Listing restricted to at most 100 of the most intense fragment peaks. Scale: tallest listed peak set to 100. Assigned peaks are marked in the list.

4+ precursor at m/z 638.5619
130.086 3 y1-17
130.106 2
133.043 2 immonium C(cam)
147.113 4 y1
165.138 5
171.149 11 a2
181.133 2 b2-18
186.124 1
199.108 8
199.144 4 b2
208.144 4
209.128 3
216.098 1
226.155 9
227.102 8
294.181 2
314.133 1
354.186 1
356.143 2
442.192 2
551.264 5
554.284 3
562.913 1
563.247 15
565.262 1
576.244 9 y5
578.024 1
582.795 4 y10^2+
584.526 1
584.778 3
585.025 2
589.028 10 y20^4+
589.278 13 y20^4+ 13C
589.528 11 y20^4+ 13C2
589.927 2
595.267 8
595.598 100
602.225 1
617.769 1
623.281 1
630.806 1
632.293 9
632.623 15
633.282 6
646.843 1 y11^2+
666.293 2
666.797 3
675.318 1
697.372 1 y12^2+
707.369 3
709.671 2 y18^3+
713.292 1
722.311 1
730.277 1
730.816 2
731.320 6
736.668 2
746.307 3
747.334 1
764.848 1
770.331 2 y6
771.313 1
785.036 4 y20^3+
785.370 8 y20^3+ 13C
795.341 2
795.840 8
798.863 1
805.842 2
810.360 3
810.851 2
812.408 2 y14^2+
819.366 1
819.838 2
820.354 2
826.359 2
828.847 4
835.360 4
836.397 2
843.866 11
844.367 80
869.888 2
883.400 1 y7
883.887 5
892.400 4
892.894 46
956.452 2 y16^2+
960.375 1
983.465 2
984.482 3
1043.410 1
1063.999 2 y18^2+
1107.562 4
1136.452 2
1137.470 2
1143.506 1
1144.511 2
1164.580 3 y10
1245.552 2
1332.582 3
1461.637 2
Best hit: VVPESQC[Carbamidomethyl]QTETKPLAIH[Carbamidomethyl]PC[Carbamidomethyl]GDK
Estimated confidence: 0.35
Observed mass: 2550.218 Da

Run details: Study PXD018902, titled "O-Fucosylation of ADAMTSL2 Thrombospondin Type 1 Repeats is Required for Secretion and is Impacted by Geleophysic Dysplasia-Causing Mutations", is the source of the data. Origin (species): Mus musculus. Proteins were subjected to digestion with trypsin. The instrument was Q Exactive, and the fragmentation method was HCD.